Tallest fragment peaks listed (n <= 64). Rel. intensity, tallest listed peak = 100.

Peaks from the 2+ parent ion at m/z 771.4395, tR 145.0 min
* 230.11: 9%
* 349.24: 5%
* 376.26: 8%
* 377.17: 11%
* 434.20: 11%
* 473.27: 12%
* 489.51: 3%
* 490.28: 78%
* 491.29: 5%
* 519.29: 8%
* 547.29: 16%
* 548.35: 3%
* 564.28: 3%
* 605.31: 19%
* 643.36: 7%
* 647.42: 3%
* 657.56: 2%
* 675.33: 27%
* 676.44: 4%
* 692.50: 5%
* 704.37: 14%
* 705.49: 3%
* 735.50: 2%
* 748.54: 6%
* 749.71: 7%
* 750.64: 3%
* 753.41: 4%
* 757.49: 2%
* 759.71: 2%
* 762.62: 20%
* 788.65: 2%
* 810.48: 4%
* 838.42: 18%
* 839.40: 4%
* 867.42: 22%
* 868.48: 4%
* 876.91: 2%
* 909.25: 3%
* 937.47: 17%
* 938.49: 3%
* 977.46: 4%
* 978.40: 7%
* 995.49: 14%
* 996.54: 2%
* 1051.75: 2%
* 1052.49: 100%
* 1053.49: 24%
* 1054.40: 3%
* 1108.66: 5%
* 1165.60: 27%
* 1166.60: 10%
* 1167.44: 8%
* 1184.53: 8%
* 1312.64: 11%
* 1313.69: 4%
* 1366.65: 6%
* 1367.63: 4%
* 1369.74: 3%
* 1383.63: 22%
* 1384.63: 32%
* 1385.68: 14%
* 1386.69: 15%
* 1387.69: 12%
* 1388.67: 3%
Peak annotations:
349.24  a1
376.26  y1
377.17  b1
434.20  b2
473.27  y2-NH3
490.28  y2
491.29  y2 isotope
519.29  a3
547.29  b3
548.35  b3 isotope
605.31  y3
647.42  a4
675.33  b4
676.44  b4 isotope
704.37  y4
705.49  y4 isotope
762.62  prec-H2O++
810.48  a5
838.42  b5
839.40  b5 isotope
867.42  y5
868.48  y5 isotope
937.47  b6
938.49  b6 isotope
977.46  y6-H2O
978.40  y6-NH3
995.49  y6
996.54  y6 isotope
1052.49  b7
1053.49  b7 isotope
1108.66  y7
1165.60  y8
1166.60  b8
1167.44  b8 isotope
Peptide call: (+229.16)-FGLQYVDNK(+229.16)
Match confidence: 0.99
Molecular formula: C66[13C]8H114N14[15N]2O19
Intensity explained: 72%
Bond coverage: 8 of 8
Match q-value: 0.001
Protein: Ezrin (Ezr, P26040)
Termini: one end was not made by the enzyme
Order not fixed by the main ion series: none

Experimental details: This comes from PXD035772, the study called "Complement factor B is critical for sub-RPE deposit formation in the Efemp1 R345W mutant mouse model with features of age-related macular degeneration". Source organism: Mus musculus. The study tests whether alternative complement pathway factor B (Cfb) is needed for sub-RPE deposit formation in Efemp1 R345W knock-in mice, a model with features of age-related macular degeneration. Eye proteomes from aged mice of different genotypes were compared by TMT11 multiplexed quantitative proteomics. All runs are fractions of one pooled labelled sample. Digested with trypsin. Acquisition details: instrument Orbitrap Fusion Lumos, fragmentation CID. Expect fragment mass errors of up to 0.5 m/z.